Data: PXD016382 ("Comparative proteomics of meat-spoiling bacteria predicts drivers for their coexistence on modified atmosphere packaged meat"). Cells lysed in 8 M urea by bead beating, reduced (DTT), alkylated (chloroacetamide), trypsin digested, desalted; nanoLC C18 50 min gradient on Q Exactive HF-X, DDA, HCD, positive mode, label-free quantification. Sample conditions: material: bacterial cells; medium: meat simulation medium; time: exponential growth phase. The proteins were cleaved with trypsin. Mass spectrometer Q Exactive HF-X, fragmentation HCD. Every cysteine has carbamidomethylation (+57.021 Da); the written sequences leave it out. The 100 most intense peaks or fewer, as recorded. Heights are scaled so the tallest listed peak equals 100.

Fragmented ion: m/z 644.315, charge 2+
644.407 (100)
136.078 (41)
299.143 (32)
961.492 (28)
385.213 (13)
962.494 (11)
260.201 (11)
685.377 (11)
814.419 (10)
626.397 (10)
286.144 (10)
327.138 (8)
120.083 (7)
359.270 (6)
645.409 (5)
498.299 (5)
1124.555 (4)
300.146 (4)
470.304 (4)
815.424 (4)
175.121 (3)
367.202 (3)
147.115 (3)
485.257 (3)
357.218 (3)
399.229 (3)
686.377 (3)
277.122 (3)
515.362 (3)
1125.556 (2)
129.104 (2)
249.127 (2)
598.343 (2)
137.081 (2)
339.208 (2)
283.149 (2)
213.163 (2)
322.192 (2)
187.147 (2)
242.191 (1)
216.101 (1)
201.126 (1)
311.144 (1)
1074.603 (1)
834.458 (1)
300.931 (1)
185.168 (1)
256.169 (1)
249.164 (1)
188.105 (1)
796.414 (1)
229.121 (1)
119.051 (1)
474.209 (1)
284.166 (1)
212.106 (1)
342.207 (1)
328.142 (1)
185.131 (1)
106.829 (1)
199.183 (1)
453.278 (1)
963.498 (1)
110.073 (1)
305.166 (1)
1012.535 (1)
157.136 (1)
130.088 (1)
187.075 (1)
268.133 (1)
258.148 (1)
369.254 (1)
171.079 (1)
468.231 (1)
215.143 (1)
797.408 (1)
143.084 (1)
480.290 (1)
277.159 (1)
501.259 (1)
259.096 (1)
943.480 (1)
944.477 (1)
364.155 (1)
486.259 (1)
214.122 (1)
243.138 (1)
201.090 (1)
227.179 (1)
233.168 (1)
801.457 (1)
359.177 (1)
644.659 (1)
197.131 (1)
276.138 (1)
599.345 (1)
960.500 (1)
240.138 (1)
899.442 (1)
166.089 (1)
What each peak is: immonium Y at 136.078, a2 at 299.143, y7 at 961.492, y7 13C at 962.494, y5 at 685.377, y6 at 814.419, b2 at 327.138, immonium F at 120.083, y8 at 1124.555, a2 13C at 300.146, y6 13C at 815.424, y1 at 175.121, y3 at 485.257, y5 13C at 686.377, FE internal at 277.122, y8 13C at 1125.556, FE-CO internal at 249.127, y4 at 598.343, immonium Y 13C at 137.081, YF-CO internal at 283.149, y2 at 322.192, SL internal at 201.126, YF internal at 311.144, LY-CO internal at 249.164, y6-H2O at 796.414, b3 at 474.209, b2 13C at 328.142, y7 13C2 at 963.498, y2-NH3 at 305.166, y3-NH3 at 468.231, LY internal at 277.159, y7-H2O at 943.480, y7-H2O 13C at 944.477, FES internal at 364.155, y3 13C at 486.259, y4 13C at 599.345
Call: YYFESLYFR
Posterior probability: 99%
Modified residues: none
Chemical formula: C65H82N12O16
Theoretical neutral mass: 1286.5972 Da